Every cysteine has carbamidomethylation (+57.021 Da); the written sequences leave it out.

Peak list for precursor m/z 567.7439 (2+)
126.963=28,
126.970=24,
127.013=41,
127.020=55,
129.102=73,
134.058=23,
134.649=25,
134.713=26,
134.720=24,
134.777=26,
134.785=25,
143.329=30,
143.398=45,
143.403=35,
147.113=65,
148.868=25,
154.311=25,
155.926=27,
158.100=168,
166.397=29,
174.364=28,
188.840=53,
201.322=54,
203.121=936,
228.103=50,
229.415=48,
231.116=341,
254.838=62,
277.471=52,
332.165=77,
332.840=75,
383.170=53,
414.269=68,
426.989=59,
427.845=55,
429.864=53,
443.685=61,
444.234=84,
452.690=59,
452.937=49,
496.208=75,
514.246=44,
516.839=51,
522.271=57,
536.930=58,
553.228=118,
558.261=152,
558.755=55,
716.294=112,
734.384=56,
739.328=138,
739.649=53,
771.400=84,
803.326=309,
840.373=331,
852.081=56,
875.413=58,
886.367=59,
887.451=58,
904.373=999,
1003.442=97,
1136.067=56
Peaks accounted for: y8 (904.373) | a2 (203.121) | b2 (231.116) | y8-CH4SO (840.373) | y7 (803.326) | y7-CH4SO (739.328) | y5 (553.228) | y6 (716.294) | y9 (1003.442) | b3 (332.165) | y4 (496.208) | y1-H2O (129.102) | y1 (147.113) | y8-H2O++ (443.685) | y8-H2O (886.367) | y8++ (452.690)
Peptide call: MVTSYGM[Oxidation]SDK (firm)
Chemical formula: C46H75N11O18S2; Monoisotopic mass: 1133.4733 Da; Precursor mass error: -0.0 ppm; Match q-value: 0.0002; Protein: ATP-dependent zinc metalloprotease FtsH (ftsH, A0A916KLW3); Precursor neutral mass: 1133.473 Da

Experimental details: The sample was sourced from Dehalococcoides mccartyi CBDB1. Recorded for this sample: strain: CBDB1; material: cells; medium: carbonate-buffered synthetic medium with acetate, hydrogen and 1,2,3-trichlorobenzene. The protease used was trypsin.